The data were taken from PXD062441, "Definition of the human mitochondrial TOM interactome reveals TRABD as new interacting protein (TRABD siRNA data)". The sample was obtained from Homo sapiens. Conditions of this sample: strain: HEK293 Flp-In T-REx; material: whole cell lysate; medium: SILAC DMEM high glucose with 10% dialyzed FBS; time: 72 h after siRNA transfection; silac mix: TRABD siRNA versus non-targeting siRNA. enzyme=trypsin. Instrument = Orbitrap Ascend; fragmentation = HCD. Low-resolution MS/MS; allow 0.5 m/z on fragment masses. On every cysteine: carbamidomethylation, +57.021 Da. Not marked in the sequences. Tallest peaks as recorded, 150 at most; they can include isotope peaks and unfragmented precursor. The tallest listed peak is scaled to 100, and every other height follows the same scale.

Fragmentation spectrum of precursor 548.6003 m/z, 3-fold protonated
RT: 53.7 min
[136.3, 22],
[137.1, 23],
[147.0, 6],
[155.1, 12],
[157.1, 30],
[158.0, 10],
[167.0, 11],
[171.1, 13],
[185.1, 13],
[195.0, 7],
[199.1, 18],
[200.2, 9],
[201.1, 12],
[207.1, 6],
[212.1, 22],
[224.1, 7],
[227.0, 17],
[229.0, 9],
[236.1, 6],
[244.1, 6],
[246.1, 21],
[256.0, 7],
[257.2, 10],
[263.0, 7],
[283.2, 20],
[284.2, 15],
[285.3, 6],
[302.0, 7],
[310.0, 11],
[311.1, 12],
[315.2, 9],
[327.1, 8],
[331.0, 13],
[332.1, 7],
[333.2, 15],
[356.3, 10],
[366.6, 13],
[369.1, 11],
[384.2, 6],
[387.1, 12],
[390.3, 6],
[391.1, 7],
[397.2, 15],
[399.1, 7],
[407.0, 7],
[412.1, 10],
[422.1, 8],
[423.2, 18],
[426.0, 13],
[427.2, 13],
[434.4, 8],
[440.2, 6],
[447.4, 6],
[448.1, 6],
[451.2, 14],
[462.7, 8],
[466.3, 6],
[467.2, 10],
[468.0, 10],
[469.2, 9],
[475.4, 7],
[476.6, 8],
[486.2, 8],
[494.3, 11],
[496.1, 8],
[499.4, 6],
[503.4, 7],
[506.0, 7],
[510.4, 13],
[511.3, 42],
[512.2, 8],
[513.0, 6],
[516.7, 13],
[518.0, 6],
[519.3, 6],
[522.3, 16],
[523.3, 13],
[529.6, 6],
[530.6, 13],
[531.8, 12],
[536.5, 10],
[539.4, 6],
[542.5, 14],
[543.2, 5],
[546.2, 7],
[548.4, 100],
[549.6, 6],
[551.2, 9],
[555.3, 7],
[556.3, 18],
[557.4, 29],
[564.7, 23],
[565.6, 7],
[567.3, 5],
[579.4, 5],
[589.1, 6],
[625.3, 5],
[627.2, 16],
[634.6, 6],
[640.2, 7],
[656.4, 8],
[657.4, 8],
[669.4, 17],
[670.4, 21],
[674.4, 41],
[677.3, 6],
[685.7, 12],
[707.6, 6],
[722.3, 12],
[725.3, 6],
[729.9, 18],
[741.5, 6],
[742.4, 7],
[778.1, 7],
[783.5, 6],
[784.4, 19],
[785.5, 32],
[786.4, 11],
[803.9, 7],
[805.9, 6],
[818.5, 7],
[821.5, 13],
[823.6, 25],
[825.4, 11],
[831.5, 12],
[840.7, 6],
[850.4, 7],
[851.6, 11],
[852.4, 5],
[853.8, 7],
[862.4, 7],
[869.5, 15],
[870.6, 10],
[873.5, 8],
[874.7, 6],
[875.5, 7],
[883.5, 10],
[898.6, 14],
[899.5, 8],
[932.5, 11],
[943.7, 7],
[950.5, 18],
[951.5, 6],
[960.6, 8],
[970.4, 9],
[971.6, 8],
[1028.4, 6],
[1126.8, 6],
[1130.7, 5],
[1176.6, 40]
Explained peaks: y1 +R[+10.0083] (185.1), y3 +LV (397.2), y4 +N (511.3), y5 +Y (674.4), y6 +F (821.5), y7 +E (950.5), y9 +PE (1176.6), y9++ (589.1), y12++ +LGH (742.4), b3 +CLG (331.0), b5++ +HP (283.2), b8 +EEF (970.4), b9++ +Y (567.3), a2 (246.1), y10++ or y5-NH3 (657.4), imm Y (136.3), y4 13C (512.2), y7 13C (951.5)
Interpretation: CLGHPEEFYNLVR[+10.0083] - high, 99%
Elemental formula: C67[13C]6H108N16[15N]4O21S; Matched intensity: 17%; Backbone bonds with an ion: 10 of 12; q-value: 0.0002; Source protein: Squalene synthase (FDFT1, P37268); Position in protein: 6-18; Order not fixed by the main ion series: L2-G3, L11-V12